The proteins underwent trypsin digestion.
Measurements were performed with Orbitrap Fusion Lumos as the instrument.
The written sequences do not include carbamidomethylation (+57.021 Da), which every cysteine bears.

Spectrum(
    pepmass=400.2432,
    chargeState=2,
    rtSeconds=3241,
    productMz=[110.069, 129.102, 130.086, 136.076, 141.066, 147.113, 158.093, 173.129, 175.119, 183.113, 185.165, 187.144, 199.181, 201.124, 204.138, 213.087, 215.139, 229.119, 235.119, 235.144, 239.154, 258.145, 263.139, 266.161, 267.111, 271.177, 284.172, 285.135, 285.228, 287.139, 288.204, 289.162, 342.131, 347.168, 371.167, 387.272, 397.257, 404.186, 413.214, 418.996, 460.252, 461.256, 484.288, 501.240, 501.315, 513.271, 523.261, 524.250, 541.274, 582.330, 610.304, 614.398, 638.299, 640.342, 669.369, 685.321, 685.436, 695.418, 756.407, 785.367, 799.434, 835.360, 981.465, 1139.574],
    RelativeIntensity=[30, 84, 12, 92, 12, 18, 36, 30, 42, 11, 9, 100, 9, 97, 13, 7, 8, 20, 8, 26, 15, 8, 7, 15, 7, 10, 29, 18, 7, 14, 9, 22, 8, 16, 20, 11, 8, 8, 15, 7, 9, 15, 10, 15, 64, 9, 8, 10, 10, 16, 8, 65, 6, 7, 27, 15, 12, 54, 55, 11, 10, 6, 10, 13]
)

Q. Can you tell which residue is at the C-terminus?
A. Arginine (R)

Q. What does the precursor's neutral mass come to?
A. Evaluating 2 × (m/z − 1.00728) gives 798.472 Da.

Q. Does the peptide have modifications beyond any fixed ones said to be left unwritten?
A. The answer is no.

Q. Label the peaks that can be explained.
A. y1-NH3 158.093, y1 175.119, a3 271.177, y2 288.204, y3 387.272, b4 413.214, y4-NH3 484.288, y4 501.315, y6 685.436

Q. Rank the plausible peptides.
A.
  NLANVIR, probability 95%

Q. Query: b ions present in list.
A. b4.

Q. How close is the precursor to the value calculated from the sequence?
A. +0.8 ppm, based on a calculated m/z of 400.2429.

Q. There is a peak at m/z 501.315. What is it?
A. m/z 501.315 is assigned as y4, that is, the last 4 residues (NVIR), charge 1+.

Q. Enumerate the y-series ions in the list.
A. y1, y2, y3, y4 and y6.